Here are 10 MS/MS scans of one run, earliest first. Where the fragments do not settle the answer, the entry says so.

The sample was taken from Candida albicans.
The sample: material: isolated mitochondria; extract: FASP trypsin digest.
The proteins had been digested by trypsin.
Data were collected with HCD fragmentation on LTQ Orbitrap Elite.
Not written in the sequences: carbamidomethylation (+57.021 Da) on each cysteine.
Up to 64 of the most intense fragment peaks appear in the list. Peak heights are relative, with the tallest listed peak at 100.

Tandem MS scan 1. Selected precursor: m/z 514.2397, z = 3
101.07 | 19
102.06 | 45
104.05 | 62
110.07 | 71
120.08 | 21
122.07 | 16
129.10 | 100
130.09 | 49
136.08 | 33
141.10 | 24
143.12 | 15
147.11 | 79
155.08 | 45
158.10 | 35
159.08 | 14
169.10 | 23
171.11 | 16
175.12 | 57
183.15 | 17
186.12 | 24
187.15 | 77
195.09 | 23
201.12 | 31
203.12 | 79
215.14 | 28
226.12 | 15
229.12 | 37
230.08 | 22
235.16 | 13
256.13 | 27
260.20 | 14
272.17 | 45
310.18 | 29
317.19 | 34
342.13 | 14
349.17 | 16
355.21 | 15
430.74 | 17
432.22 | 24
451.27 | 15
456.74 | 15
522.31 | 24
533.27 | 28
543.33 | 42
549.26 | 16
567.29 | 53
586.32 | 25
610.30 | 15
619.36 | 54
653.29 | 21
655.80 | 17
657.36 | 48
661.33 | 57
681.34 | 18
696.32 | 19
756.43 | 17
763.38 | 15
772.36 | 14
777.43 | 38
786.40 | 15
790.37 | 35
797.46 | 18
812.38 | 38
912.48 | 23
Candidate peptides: no reliable match

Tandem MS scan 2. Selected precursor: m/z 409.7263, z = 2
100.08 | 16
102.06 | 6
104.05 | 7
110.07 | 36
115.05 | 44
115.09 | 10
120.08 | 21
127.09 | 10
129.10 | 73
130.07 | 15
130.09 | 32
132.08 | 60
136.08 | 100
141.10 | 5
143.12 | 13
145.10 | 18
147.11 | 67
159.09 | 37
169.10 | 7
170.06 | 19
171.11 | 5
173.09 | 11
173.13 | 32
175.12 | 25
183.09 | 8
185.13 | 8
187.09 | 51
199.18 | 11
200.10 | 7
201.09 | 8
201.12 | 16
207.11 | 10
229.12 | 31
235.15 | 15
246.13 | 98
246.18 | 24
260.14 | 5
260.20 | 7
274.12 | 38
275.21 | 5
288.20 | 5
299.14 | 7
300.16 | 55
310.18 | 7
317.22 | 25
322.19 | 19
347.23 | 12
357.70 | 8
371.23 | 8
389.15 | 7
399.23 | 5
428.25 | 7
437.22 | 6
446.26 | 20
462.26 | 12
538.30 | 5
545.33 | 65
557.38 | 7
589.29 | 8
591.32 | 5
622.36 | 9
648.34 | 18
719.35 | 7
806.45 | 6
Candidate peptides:
1. SWVEAVK, 90%
Calculated mass: 817.4334 Da | Source protein: Uncharacterized protein (CAALFM_C205220CA, A0A1D8PHC5) | Protein positions: 1021-1027 | Taxon: Candida albicans | Residues whose order the peaks leave open: S1-W2
Matched peaks:
- immonium E, 102.06
- y(1)-H2O, 129.10
- y(1)-NH3, 130.09
- y(1), 147.11
- immonium W, 159.09
- a(2), 246.13
- y(2), 246.18
- b(2), 274.12
- internal-VEA, 300.16
- y(3), 317.22
- y(6)-NH3(2+), 357.70
- internal-VEAV, 399.23
- y(4)-H2O, 428.25
- y(4), 446.26
- y(5), 545.33

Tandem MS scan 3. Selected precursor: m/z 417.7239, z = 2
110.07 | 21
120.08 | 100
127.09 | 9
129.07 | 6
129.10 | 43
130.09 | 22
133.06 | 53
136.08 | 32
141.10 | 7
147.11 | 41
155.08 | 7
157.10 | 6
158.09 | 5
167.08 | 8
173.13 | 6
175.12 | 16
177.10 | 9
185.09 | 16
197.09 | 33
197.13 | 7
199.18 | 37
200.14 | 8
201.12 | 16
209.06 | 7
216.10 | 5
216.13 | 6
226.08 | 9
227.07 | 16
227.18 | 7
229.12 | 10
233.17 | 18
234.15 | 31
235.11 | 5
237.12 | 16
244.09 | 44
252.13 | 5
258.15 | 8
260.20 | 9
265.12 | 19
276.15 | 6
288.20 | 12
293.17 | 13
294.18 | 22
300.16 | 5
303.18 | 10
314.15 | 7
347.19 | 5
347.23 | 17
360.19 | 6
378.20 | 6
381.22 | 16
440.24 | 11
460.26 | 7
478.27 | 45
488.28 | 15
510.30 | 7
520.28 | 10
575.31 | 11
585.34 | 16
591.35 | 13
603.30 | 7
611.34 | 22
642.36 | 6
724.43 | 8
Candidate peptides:
1. DQLPSFK, 90%
Calculated mass: 833.4283 Da | Source protein: Vesicular-fusion protein SEC18 (SEC18, P34732) | Protein positions: 205-211 | Taxon: Candida albicans | Residues whose order the peaks leave open: D1-Q2
Matched peaks:
- immonium F, 120.08
- y(1)-H2O, 129.10
- y(1)-NH3, 130.09
- y(1), 147.11
- a(2), 216.10
- b(2)-H2O, 226.08
- b(2)-NH3, 227.07
- b(2), 244.09
- y(2), 294.18
- y(3), 381.22
- y(4), 478.27
- y(5), 591.35

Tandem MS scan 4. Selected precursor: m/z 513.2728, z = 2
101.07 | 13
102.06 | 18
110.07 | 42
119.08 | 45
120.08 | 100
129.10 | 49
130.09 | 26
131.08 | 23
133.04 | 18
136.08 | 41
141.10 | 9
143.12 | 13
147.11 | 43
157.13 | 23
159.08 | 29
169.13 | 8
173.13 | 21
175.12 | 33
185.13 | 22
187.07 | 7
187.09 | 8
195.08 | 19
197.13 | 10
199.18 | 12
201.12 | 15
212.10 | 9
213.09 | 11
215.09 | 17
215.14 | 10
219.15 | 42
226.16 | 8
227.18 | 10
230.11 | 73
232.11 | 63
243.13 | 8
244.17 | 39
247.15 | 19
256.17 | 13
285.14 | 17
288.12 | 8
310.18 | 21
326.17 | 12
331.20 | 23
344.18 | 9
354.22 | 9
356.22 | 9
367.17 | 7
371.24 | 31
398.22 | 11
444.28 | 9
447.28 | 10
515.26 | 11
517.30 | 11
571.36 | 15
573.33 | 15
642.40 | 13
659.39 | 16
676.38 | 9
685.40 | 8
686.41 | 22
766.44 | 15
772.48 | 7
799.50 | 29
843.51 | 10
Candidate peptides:
1. CVETLLYK, 35%
Matched peaks:
- immonium E, 102.06
- y(1)-H2O, 129.10
- y(1)-NH3, 130.09
- a(1), 133.04
- immonium Y, 136.08
- y(1), 147.11
- a(2), 232.11
- y(2), 310.18
- y(6), 766.44

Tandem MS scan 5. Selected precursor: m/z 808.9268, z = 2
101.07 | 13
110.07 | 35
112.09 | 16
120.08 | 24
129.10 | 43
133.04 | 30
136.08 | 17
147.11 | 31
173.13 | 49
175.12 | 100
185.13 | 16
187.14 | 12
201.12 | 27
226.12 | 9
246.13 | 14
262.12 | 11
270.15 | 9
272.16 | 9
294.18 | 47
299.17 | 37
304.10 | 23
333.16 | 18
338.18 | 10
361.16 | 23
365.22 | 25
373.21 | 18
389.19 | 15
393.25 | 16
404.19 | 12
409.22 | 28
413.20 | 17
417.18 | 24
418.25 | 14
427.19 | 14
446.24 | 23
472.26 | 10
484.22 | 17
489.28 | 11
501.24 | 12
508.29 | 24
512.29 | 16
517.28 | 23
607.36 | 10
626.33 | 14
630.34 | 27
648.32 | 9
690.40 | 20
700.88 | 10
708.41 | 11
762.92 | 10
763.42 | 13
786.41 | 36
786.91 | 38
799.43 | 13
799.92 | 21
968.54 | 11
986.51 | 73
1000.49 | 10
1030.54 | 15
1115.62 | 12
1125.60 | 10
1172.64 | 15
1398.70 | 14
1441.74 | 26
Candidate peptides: none found

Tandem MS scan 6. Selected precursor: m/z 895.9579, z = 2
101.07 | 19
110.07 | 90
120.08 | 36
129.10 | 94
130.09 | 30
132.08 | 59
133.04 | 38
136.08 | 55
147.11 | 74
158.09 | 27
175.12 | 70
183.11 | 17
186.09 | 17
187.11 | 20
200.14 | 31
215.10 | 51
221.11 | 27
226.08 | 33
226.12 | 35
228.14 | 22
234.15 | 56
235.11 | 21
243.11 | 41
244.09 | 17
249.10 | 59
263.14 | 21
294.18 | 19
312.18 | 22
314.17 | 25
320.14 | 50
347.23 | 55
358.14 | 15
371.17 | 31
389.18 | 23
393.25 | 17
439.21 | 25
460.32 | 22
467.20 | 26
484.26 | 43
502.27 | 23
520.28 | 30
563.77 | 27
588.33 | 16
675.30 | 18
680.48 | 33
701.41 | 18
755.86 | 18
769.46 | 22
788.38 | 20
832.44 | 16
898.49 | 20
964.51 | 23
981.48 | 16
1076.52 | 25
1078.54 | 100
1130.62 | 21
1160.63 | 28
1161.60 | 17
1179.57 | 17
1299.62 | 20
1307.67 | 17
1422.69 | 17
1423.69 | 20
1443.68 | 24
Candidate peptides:
1. NQDSNTNSQLDLILSK as its M+1 isotope, 90%
Calculated mass: 1788.8854 Da | Residues whose order the peaks leave open: N1-Q2, S4-L12
Matched peaks:
- immonium Q, 101.07
- y(1)-H2O, 129.10
- y(1)-NH3, 130.09
- y(1), 147.11
- b(2)-NH3, 226.08
- y(2), 234.15
- b(2), 243.11
- y(3), 347.23
- b(3), 358.14
- y(4), 460.32
- b(13), 1443.68

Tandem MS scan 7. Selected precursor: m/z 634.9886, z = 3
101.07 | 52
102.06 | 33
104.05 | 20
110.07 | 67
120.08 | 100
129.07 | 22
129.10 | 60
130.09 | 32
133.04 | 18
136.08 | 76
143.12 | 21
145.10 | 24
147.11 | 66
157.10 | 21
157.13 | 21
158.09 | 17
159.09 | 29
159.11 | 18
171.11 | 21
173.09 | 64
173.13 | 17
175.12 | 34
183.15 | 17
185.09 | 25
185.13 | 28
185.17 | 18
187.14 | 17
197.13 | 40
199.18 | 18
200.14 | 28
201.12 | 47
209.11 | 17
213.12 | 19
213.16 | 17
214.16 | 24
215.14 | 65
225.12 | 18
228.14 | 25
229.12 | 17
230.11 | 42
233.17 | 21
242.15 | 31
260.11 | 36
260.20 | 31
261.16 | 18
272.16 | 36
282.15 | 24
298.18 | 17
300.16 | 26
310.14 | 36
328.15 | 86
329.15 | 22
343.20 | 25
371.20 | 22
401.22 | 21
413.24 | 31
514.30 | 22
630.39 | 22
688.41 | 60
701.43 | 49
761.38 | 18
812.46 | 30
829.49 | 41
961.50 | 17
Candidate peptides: no peptide assigned

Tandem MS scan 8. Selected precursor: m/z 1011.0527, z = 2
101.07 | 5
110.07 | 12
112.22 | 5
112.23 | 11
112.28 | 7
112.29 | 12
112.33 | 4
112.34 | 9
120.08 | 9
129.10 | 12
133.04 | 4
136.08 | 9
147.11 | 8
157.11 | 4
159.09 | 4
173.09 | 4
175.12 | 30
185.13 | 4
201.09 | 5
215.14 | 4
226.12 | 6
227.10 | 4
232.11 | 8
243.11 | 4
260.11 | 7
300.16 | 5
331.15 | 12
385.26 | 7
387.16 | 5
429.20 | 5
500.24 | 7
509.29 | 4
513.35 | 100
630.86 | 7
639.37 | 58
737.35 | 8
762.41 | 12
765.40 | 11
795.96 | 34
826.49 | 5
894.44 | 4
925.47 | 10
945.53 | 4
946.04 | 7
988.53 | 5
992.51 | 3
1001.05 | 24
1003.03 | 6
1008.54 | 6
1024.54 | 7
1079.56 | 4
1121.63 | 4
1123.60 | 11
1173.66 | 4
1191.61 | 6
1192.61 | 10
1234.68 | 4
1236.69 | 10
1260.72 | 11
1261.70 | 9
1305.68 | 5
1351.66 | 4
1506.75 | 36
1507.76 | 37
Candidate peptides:
1. CVALNQVLVVYPSATTSAK, 75%
Matched peaks:
- immonium Q, 101.07
- y(1)-H2O, 129.10
- a(1), 133.04
- immonium Y, 136.08
- y(1), 147.11
- a(2), 232.11
- b(2), 260.11
- b(3), 331.15
- y(8), 762.41
- y(9), 925.47
- y(10), 1024.54
- y(11), 1123.60
- y(12), 1236.69

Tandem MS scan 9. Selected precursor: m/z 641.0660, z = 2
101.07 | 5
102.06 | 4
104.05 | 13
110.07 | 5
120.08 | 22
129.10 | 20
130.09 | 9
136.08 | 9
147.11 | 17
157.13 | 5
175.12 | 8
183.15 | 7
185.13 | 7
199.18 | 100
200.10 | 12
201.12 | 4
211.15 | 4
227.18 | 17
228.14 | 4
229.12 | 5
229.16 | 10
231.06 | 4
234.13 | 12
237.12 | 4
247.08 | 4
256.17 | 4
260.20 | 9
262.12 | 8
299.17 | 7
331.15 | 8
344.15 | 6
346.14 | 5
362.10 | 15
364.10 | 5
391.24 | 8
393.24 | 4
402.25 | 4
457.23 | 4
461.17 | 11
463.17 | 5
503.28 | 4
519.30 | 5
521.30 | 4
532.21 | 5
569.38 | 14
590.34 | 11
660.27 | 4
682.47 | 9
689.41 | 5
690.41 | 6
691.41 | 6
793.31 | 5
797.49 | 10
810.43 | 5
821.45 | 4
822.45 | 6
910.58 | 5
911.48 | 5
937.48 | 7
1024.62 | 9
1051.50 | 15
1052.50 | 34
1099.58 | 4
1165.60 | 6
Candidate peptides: no reliable match

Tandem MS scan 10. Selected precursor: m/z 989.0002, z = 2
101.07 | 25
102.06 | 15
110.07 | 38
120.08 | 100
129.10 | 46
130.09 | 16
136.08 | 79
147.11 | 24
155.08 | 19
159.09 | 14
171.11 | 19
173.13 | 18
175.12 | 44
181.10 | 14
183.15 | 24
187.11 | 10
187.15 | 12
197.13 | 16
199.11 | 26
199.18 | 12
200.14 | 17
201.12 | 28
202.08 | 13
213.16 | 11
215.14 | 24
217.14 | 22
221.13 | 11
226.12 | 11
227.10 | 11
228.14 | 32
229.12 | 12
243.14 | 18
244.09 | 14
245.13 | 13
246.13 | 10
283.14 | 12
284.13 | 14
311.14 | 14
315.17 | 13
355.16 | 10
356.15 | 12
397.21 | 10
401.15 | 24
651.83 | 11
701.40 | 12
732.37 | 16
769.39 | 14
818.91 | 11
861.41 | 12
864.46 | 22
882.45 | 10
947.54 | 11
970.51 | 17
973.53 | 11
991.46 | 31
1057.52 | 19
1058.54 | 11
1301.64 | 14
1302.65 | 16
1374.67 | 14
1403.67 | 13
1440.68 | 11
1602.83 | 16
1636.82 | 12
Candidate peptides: no confident match